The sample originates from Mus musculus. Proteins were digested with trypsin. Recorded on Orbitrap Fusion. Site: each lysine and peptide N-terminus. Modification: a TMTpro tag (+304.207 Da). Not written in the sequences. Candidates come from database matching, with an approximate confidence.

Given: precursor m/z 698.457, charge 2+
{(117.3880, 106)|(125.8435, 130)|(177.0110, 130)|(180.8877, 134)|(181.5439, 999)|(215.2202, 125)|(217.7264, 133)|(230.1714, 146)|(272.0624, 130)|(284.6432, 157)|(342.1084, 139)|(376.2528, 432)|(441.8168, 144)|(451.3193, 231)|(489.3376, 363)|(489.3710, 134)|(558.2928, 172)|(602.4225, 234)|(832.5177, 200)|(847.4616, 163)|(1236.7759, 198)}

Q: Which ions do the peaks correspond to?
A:
376.2528  b1
451.3193  y1
489.3376  b2
602.4225  b3
832.5177  b5

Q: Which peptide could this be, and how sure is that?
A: AILTELK (fairly high)